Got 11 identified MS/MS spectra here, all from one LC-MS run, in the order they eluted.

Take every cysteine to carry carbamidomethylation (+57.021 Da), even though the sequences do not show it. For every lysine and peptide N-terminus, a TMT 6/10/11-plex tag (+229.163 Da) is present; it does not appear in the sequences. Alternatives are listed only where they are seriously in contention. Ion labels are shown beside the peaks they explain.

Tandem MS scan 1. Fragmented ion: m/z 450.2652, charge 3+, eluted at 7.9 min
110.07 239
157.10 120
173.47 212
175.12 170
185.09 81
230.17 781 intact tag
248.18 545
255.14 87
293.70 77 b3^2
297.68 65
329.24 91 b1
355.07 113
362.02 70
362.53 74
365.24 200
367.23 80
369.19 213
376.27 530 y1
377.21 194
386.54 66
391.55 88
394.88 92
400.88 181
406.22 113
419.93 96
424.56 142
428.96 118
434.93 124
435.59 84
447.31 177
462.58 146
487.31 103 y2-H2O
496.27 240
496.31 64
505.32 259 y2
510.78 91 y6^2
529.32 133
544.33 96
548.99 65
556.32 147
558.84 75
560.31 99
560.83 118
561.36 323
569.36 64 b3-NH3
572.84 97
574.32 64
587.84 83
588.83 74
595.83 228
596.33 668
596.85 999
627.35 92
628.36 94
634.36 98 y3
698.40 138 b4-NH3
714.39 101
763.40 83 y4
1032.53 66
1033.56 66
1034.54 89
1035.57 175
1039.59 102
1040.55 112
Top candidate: VTREEEK
Confidence in the match: strong
Lower-ranked matches: none found
Elemental formula: C52[13C]8H103N13[15N]2O19; Precursor mass error: -1.9 ppm; Order not shown by the fragments: T2-R3

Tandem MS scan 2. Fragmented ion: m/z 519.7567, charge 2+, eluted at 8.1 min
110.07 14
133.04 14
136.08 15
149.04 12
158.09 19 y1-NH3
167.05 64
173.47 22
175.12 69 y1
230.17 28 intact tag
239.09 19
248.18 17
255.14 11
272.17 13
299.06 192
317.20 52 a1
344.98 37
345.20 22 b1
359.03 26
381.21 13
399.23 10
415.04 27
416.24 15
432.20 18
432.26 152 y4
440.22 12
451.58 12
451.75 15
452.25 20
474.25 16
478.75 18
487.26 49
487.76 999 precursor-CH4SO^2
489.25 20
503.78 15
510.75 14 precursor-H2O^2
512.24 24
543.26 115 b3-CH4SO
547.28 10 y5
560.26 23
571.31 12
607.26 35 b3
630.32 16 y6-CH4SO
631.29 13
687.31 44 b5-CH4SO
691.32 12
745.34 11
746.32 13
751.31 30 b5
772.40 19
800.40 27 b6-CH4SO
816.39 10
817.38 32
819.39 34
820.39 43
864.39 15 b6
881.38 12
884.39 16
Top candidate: DM(+15.99)DSGLR
Confidence in the match: very strong
Lower-ranked matches: none found
Elemental formula: C38[13C]4H72N11[15N]O16S; Precursor mass error: -2.5 ppm; Order not shown by the fragments: S4-G5

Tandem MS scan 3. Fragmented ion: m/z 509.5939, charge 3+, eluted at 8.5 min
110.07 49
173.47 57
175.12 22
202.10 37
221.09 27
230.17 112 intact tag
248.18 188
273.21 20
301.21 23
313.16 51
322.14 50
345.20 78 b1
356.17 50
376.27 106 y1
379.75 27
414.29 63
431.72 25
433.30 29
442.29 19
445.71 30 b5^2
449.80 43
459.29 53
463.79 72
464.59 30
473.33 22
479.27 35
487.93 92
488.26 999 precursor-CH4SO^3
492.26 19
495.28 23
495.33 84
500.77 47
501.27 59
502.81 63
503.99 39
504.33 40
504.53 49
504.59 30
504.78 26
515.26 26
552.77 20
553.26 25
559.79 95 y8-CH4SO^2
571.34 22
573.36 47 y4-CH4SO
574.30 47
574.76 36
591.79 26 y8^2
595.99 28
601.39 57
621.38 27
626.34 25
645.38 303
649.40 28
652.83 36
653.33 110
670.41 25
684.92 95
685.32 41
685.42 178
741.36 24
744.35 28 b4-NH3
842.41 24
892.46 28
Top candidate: DMREEGGM(+15.99)K
Confidence in the match: strong
Lower-ranked matches: DM(+15.99)REEGGMK - very weak
The peaks do not settle the modification site.
Elemental formula: C56[13C]8H109N15[15N]2O21S2; Precursor mass error: -2.3 ppm; Order not shown by the fragments: M2-E5, G6-M8

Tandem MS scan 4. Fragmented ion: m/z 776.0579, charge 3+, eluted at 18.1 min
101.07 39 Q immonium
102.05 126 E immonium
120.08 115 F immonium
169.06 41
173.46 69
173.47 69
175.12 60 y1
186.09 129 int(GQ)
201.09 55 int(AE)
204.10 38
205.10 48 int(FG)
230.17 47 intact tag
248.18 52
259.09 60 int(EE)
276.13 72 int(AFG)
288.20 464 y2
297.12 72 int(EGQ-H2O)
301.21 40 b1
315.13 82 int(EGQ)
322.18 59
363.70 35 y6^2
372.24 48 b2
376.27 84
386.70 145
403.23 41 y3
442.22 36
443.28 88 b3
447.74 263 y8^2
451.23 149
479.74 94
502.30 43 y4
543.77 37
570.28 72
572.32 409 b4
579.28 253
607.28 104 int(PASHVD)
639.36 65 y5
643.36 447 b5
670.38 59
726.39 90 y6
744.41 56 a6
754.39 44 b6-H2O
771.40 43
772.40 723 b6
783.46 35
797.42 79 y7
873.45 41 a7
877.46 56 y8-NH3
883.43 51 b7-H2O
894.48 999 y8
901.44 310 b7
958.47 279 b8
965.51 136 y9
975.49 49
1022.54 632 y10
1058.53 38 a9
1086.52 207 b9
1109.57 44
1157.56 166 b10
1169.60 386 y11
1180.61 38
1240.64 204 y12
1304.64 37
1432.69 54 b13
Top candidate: AAAEAEEGQAFGAPASHVDLR
Confidence in the match: very strong
Lower-ranked matches: none found
Elemental formula: C97[13C]4H157N28[15N]O34; Precursor mass error: -1.4 ppm; Order not shown by the fragments: none

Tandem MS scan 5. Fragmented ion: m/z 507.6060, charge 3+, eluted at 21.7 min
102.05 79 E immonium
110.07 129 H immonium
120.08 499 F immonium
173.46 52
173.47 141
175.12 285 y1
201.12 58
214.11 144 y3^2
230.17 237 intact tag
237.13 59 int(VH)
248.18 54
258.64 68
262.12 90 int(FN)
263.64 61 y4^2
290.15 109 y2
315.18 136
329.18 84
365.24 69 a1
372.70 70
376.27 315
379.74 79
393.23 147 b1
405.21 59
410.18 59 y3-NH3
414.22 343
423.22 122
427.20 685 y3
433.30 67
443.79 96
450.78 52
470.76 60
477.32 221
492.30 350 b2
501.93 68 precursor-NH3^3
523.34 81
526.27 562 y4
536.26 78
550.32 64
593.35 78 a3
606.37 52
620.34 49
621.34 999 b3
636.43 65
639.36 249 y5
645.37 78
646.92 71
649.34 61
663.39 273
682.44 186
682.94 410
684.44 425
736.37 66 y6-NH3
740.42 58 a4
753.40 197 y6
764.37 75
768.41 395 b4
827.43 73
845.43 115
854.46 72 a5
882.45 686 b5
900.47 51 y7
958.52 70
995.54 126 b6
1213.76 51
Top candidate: YVEFNLVHDR
Confidence in the match: very strong
Lower-ranked matches: none found
Elemental formula: C67[13C]4H106N17[15N]O19; Precursor mass error: -1.6 ppm; Order not shown by the fragments: none

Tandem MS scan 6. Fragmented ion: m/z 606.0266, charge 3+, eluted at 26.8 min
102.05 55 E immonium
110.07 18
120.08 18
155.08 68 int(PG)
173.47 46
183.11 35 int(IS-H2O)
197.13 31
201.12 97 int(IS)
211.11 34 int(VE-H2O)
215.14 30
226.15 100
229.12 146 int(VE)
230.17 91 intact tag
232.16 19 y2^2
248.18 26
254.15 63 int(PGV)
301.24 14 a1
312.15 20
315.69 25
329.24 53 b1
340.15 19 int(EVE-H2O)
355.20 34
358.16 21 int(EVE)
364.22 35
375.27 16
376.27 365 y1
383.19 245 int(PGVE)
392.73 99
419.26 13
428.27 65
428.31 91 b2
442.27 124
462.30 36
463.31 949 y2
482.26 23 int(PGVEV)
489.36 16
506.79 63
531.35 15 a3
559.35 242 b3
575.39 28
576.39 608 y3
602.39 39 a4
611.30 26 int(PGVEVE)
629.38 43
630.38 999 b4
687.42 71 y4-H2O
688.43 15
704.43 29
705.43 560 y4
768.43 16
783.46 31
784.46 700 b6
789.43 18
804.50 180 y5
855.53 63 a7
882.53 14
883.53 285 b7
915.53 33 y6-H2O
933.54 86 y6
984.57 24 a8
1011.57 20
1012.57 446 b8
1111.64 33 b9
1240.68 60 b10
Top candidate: VVMAPGVEVEISK
Confidence in the match: very strong
Lower-ranked matches: none found
Elemental formula: C76[13C]8H144N16[15N]2O23S; Precursor mass error: -0.1 ppm; Order not shown by the fragments: P5-G6

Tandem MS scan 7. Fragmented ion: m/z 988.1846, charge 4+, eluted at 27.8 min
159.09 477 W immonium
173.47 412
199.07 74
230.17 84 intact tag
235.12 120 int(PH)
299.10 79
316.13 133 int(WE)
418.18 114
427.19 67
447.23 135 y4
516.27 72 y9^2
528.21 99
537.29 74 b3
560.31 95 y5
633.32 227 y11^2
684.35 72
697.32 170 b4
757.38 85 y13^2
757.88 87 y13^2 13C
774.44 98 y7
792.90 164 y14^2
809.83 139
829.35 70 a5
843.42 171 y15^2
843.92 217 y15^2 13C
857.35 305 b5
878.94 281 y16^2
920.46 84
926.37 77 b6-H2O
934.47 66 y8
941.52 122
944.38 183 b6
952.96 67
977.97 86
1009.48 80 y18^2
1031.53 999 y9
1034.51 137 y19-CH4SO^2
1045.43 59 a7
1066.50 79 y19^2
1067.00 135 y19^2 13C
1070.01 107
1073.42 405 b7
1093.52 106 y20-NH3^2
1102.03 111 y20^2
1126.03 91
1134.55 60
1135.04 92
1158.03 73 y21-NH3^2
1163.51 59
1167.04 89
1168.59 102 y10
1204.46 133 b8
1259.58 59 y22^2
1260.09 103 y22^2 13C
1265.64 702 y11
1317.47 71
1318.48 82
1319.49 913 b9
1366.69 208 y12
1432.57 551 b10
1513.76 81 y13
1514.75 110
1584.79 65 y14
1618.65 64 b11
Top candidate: YGSCCSEMDIWEANNM(+15.99)ATAFTPHPCTIIGQSR
Confidence in the match: very strong
Lower-ranked matches: none found
Elemental formula: C163[13C]4H254N45[15N]O55S5; Precursor mass error: -2.7 ppm; Order not shown by the fragments: Y1-S3, N15-M16, T26-I27, G29-R32

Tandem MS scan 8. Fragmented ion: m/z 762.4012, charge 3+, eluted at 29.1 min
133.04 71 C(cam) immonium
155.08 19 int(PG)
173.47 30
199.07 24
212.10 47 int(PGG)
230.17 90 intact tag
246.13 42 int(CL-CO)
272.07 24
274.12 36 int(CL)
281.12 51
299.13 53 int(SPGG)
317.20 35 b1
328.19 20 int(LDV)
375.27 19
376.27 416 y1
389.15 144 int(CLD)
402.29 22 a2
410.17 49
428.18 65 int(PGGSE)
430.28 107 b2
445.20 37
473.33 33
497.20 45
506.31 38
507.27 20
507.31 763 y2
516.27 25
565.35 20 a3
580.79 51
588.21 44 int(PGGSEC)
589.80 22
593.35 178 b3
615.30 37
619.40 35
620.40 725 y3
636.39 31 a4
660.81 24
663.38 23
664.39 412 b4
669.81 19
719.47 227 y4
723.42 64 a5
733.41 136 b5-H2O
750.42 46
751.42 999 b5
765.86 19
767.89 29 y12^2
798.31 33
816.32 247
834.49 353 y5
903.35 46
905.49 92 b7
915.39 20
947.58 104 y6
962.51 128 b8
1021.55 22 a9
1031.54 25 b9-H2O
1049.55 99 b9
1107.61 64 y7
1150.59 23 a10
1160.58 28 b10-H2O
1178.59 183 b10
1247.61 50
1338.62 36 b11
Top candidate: SIYASPGGSECLDVLMK
Confidence in the match: very strong
Lower-ranked matches: none found
Elemental formula: C94[13C]8H167N21[15N]2O31S2; Precursor mass error: -1.4 ppm; Order not shown by the fragments: P6-G7

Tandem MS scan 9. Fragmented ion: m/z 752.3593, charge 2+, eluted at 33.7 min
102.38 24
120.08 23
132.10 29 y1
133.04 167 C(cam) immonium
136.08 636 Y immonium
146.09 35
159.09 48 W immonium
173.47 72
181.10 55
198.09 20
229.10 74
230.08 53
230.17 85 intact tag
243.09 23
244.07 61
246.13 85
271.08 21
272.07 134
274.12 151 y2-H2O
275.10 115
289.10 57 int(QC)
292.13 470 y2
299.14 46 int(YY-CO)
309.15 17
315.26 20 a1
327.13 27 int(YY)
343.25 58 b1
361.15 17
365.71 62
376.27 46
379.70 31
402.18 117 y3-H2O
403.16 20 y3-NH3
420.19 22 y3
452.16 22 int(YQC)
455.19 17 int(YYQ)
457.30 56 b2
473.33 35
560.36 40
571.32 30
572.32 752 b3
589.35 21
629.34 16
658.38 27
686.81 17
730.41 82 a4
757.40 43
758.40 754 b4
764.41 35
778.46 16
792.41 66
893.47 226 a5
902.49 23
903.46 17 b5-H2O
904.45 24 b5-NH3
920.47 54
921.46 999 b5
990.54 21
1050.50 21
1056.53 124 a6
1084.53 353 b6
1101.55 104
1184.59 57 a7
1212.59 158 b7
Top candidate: LNDWYYQCL
Confidence in the match: very strong
Lower-ranked matches: none found
Elemental formula: C67[13C]4H99N14[15N]O19S; Precursor mass error: -1.8 ppm; Order not shown by the fragments: none

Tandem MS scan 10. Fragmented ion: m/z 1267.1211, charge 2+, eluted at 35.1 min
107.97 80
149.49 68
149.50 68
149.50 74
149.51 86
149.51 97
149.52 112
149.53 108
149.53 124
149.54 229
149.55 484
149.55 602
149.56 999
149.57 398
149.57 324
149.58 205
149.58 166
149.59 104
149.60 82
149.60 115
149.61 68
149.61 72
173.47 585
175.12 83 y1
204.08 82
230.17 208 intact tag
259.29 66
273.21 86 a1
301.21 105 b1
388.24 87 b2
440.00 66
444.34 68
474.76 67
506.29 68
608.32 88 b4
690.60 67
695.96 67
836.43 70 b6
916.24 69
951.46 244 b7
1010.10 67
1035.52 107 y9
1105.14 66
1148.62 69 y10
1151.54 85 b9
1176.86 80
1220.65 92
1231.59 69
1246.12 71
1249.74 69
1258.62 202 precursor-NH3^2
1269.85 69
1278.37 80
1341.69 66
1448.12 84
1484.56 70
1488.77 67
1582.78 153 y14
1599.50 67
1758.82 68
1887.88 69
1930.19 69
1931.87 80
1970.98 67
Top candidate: ASYGVEDAEYAISQLAQTTMR
Confidence in the match: strong
Lower-ranked matches: none found
Elemental formula: C106[13C]4H174N27[15N]O38S; Precursor mass error: -3.7 ppm; Order not shown by the fragments: Y3-G4, V5-E6, A8-E9, Y10-A11, S13-M20

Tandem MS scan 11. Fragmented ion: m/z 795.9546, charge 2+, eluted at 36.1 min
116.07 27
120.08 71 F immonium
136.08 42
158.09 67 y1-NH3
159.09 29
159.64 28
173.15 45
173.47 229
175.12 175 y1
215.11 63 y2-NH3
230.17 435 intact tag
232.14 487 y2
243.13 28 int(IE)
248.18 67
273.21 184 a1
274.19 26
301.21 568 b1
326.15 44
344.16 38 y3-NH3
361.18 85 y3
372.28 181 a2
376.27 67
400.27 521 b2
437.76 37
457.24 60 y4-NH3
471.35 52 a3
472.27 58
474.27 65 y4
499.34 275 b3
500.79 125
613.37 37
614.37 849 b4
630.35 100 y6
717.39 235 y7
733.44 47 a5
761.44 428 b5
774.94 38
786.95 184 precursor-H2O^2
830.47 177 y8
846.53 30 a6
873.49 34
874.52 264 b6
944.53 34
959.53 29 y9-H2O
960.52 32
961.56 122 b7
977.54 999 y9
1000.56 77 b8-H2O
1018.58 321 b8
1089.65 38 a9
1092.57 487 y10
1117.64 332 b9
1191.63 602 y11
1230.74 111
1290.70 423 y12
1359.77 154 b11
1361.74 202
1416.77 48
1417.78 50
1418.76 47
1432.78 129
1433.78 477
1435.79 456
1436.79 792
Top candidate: AVVDFISGVIEGR
Confidence in the match: very strong
Lower-ranked matches: none found
Elemental formula: C69[13C]4H120N17[15N]O21; Precursor mass error: -2.1 ppm; Order not shown by the fragments: none

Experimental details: Sample organism: Thermochaetoides thermophila. Protease for the digest: trypsin. Mass spectrometer: Q Exactive Plus. Fragmentation method: HCD.